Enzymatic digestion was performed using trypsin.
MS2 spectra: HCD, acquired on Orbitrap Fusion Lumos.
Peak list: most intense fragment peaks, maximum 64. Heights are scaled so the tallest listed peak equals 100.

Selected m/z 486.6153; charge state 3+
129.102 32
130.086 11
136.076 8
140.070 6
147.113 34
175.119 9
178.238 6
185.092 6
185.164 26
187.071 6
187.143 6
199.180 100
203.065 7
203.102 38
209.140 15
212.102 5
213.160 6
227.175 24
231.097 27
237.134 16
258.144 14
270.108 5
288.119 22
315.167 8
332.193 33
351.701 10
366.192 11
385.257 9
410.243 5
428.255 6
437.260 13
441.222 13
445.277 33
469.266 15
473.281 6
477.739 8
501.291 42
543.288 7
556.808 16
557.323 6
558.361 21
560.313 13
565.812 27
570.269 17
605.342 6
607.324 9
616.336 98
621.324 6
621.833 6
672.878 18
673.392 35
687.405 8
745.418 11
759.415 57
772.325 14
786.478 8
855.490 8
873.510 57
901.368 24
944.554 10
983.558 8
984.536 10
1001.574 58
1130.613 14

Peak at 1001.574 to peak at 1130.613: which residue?
The peaks are 129.039 apart, matching glutamate (E) with residue mass 129.043.

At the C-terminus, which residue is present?
K = lysine.

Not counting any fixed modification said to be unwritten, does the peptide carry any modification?
Modifications to report: none.

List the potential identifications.
IITEGASILRQEK, almost certain, 99%

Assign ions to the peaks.
129.10  y1-18
130.09  y1-17
147.11  y1
187.07  internal EG
199.18  a2
203.10  internal TE-28
227.18  b2
231.10  internal TE
258.14  y2-18
270.11  internal TEG-18
288.12  internal TEG
428.26  y7-18^2+
437.26  y7^2+
501.29  y9^2+
543.29  y4-17
556.81  y10-18^2+
560.31  y4
565.81  y10^2+
607.32  y11-18^2+
616.34  y11^2+
672.88  y12^2+
673.39  y5
786.48  y6
855.49  y7-18
873.51  y7
944.55  y8
983.56  y9-18
984.54  y9-17
1001.57  y9
1130.61  y10

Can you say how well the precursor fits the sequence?
The deviation from the calculated m/z of 486.6156 is -0.6 ppm.

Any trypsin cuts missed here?
The chain stayed uncut after R10, which makes 1.

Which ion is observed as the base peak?
mz=199.180; ion=a2; description=the first 2 residues (II), charge 1+, minus CO